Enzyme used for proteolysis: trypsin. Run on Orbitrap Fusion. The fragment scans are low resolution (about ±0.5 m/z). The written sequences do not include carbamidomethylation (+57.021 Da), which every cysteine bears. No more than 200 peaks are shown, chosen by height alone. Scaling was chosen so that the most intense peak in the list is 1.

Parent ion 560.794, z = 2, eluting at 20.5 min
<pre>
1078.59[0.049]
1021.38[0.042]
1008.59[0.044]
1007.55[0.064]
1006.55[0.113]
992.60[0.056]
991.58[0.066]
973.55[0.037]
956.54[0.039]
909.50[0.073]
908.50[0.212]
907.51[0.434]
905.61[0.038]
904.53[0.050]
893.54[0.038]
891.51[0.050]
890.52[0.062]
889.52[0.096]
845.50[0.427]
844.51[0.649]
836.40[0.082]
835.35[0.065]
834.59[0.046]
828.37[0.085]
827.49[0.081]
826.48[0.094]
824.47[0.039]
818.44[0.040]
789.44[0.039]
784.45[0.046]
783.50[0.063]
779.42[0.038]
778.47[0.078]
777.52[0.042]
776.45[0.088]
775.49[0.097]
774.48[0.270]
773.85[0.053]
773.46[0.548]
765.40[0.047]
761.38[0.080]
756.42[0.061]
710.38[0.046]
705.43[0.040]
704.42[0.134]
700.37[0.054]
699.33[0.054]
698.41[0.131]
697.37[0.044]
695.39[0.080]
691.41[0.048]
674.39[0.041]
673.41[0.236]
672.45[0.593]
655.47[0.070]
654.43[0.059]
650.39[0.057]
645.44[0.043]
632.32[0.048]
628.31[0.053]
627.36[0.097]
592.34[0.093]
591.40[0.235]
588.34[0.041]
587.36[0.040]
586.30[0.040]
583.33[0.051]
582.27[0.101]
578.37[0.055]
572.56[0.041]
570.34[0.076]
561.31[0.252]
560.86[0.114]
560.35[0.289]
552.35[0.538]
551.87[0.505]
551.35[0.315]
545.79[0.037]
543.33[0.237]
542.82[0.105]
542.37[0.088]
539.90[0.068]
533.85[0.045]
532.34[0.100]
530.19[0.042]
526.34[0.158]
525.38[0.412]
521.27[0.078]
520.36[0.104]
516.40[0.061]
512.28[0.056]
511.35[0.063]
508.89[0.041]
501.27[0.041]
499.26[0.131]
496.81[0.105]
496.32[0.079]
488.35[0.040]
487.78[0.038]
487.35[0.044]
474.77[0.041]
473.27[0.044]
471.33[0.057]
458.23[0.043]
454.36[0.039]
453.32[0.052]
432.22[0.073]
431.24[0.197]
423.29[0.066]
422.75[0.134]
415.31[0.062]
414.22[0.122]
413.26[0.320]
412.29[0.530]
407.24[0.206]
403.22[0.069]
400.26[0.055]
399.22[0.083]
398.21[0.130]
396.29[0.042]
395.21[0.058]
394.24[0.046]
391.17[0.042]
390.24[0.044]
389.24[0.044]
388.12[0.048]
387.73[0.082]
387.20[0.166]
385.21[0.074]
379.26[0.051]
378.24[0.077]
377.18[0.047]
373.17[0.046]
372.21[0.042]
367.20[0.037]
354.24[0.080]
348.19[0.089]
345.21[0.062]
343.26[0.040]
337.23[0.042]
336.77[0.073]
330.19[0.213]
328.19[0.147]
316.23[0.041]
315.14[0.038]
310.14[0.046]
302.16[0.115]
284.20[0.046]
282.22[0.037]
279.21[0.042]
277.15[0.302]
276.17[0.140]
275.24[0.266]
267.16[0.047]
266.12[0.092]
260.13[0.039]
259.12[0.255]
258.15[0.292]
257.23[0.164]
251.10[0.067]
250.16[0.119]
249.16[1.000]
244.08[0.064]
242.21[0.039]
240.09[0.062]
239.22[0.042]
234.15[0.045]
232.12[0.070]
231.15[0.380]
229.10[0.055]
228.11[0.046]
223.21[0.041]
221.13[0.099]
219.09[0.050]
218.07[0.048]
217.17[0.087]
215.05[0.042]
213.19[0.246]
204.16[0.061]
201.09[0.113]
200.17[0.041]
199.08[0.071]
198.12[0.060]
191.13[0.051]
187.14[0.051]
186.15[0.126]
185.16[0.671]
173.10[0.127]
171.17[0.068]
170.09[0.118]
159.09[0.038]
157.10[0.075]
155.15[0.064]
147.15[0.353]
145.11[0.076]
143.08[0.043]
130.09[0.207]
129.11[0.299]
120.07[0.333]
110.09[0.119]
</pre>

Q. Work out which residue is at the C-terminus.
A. It is lysine (K).

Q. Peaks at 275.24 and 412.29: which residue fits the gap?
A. The difference is 137.05, which corresponds to histidine (H), residue mass 137.06.

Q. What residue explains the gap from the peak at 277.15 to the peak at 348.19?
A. The separation is 71.04, consistent with alanine (A) at residue mass 71.04.

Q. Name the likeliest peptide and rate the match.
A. EFATFLHQK (0.99)

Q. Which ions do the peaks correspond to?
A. 110.09 = imm. H; 120.07 = imm. F; 129.11 = y1-H2O; 147.15 = y1; 249.16 = a2; 257.23 = y2-H2O; 258.15 = y2-NH3; 275.24 = y2; 277.15 = b2; 330.19 = b3-H2O; 348.19 = b3; 394.24 = y3-H2O; 395.21 = y3-NH3; 412.29 = y3; 422.75 = y7²⁺; 431.24 = b4-H2O; 432.22 = b4-H2O iso1; 525.38 = y4; 526.34 = y4 iso1; 551.87 = precursor-H2O²⁺; 672.45 = y5; 673.41 = y5 iso1; 691.41 = b6-H2O; 773.46 = y6; 826.48 = y7-H2O; 828.37 = b7-H2O; 844.51 = y7; 845.50 = y7 iso1; 956.54 = b8-H2O; 973.55 = y8-H2O; 991.58 = y8

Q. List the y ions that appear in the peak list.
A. y1, y2, y3, y4, y5, y6, y7 and y8.